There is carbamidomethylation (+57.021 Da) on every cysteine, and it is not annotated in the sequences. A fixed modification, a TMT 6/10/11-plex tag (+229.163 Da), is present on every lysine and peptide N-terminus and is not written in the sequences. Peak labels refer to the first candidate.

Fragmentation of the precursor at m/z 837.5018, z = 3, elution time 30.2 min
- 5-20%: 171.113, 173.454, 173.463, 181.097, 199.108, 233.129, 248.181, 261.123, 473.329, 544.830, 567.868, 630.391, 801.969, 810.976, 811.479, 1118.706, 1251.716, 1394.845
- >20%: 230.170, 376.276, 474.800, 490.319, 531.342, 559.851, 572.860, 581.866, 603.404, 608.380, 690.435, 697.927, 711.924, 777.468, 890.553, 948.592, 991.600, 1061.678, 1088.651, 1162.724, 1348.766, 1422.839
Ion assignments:
376.276	y1 +K
490.319	y2 +N
603.404	y3 +I
690.435	y4 +S
777.468	y5 +S
890.553	y6 +I
991.600	y7 +T
1088.651	y8 +P
544.830	y8++
1251.716	y9 +Y
1348.766	y10 +P
948.592	b4
474.800	b4++
1061.678	b5 +L
531.342	b5++
1162.724	b6 +T
581.866	b6++
630.391	b7++ +P
1422.839	b8 +Y
711.924	b8++
810.976	b10++ +PT
572.860	b6-H2O++
801.969	b10-H2O++
1394.845	a8
171.113	int. TP-CO
181.097	int. TP-H2O
199.108	int. TP
233.129	int. PY-CO
261.123	int. PY
230.170	tag ion
811.479	b10++ isotope
Matches:
- FKVDLTPYPTISSINK (0.99)
PTMs: only the fixed ones
Elemental formula: C109[13C]12H195N22[15N]3O31
Theoretical neutral mass: 2509.4764 Da
Backbone bonds with an ion: 12 of 15
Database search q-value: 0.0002
Protein match: Maleylacetoacetate isomerase (GSTZ1, O43708)
Protein positions: 176-191
Precursor neutral mass: 2509.484 Da
Residues whose order the peaks leave open: F1-D4

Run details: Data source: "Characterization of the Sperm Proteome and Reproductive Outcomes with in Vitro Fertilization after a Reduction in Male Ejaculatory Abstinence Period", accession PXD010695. In terms of species, the sample is from Homo sapiens. Sample conditions: material: sperm from semen; clinical group: normal. Enzyme used for proteolysis: trypsin. Spectra were recorded on Orbitrap Fusion using HCD fragmentation.